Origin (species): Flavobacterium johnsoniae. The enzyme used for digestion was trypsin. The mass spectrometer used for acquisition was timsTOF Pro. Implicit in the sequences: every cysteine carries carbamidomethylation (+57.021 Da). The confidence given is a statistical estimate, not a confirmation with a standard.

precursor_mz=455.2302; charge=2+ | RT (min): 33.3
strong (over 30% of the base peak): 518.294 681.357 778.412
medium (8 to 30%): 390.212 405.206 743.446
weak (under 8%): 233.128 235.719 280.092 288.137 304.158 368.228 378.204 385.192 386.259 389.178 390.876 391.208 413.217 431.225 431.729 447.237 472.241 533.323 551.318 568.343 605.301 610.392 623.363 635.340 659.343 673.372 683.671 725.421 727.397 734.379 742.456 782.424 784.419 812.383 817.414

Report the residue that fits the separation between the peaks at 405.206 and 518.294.
That is a gap of 113.088, so it matches leucine or isoleucine (L/I) (residue mass 113.084).

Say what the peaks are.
{"304.158": "y2 +ER", "405.206": "y3 +T", "518.294": "y4 +I", "681.357": "y5 +Y", "778.412": "y6 +P", "378.204": "int. YIT"}

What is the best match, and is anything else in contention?
MPYITER
Chance of being right: 0.99

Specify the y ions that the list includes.
y2, y3, y4, y5 and y6.

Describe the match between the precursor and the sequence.
Error +3.6 ppm vs. calculated m/z 455.2286.

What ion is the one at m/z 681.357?
At m/z 681.357 the ion is y5, which denotes the last 5 residues (YITER), charge 1+.